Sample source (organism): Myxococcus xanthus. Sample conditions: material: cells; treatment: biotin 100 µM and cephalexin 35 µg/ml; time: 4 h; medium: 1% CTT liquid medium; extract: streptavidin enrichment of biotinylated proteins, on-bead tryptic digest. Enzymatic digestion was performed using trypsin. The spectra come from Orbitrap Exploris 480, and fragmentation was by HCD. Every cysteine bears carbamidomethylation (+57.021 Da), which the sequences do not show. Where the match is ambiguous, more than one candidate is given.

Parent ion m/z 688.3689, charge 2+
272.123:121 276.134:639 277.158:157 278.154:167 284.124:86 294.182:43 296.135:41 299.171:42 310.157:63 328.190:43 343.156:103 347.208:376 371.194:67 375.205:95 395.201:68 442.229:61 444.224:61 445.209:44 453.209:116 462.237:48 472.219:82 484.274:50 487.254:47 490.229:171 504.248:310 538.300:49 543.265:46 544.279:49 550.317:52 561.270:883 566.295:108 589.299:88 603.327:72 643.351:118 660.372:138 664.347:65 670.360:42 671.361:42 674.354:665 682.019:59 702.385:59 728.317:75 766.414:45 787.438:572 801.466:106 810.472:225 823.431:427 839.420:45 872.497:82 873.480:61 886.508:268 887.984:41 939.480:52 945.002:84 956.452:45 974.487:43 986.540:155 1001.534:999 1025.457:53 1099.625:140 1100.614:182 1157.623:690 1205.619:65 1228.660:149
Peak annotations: 278.154 [y2], 504.248 [y4], 561.270 [y5], 674.354 [y6], 787.438 [y7], 886.508 [y8], 1001.534 [y9], 1157.623 [y11], 1228.660 [y12], 276.134 [b3], 375.205 [b4], 490.229 [b5], 589.299 [b6], 702.385 [b7], 543.265 [y5-H2O], 472.219 [b5-H2O], 347.208 [a4], 462.237 [a5], 272.123 [internal GVD], 284.124 [internal GPE], 328.190 [internal DVI], 371.194 [internal GVDV]
Putative IDs:
#1 FAGVDVILGPEMK (99%)
Modifications: none; Molecular formula: C63H102N14O18S; Precursor error: +1.1 ppm; Matched intensity: 65%; Bond coverage: 10 of 12; Source protein: Carbamoyl phosphate synthase large chain (carB, Q1D6Y8); Location: 901-913; Protein's organism: Myxococcus xanthus